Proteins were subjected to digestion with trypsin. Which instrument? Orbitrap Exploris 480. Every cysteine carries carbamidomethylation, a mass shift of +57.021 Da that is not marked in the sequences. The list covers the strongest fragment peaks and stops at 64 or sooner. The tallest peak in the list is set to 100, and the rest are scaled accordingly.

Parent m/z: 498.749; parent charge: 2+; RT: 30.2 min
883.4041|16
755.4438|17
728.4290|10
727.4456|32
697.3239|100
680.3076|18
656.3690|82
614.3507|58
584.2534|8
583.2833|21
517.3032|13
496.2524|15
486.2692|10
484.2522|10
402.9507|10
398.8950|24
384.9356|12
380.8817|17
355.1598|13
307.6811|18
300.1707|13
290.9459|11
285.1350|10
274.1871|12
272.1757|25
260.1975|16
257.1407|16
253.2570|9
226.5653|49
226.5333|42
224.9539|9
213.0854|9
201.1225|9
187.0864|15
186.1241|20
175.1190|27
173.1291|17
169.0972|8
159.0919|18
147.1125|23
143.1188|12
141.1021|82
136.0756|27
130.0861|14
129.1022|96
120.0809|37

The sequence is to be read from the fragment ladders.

Precursor m/z = 498.749, charge = 2+, neutral mass = 995.483 Da.

The y-ion series, read from the C-terminus, with a start of 19.018 (water plus a proton):
y1 175.1190: +156.1012 = R
y? 496.2524: +321.1334 = a gap of unknown composition
y? 583.2833: +87.0309 = S
y? 697.3239: +114.0406 = N
y? 883.4041: +186.0802 = W
Taking the last y ion from MH+ leaves 113.09 = L/I

Partial sequence: LWNS<gap 321.1334>R. Mass does not tell L from I, so L stands for either.

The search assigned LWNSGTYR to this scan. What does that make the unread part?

321.1334 Da is GTY, whose residues add up to 321.132.
The whole peptide comes to 995.482 Da, against 995.483 measured.

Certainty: 0.99
Annotation: Imm-Y at 136.0756 | Imm-W at 159.0919 | y1 at 175.1190 | a2 at 272.1757 | b2 at 300.1707 | y4 at 496.2524 | y5 at 583.2833 | y6 at 697.3239 | y7 at 883.4041
Likely co-fragmented peptide: VRTELGVQPAGEIK, 3+, precursor 499.62. Ions: y1 at 147.1125 | y2 at 260.1975 | b4 at 486.2692 | y6 at 614.3507 | b6 at 656.3690 | b7 at 755.4438